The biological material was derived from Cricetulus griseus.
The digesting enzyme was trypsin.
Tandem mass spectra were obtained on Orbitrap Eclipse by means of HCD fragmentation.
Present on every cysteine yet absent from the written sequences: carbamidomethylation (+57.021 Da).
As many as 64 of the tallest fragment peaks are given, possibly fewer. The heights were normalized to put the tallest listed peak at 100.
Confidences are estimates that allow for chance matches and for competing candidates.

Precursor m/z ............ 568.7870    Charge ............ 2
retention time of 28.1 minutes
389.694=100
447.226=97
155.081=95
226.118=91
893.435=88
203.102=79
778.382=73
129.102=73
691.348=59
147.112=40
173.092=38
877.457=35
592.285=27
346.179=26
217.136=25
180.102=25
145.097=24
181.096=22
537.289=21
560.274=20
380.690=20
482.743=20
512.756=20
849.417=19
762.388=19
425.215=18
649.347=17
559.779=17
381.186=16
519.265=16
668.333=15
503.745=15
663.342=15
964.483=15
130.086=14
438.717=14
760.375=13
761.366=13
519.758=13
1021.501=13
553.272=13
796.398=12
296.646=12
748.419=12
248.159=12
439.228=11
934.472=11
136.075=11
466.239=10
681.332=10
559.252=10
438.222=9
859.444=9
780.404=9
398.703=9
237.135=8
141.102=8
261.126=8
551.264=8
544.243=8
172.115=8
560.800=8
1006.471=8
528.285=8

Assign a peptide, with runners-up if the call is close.
ATAPQTQHVSP
Certainty: very high
Competing matches: -

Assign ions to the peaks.
389.694 -> y7-18^2 | 447.226 -> y8^2 | 155.081 -> b2-18 | 226.118 -> b3-18 | 893.435 -> y8 | 203.102 -> y2 | 778.382 -> y7-18 | 691.348 -> PQTQHV internal | 173.092 -> b2 | 592.285 -> PQTQH internal | 145.097 -> a2 | 560.274 -> prec-17^2 | 482.743 -> y9^2 | 559.779 -> prec-18^2 | 668.333 -> y6 | 964.483 -> y9 | 438.717 -> y8-17^2 | 1021.501 -> b10 | 796.398 -> y7 | 439.228 -> y4 | 934.472 -> b9 | 466.239 -> TQHV internal | 438.222 -> y8-18^2 | 398.703 -> y7^2 | 237.135 -> HV internal

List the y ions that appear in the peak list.
y2, y4, y6, y7, y8 and y9.

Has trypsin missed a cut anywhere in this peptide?
None present.

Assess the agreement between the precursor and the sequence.
Since the calculated m/z is 568.7884, the error works out to -2.4 ppm.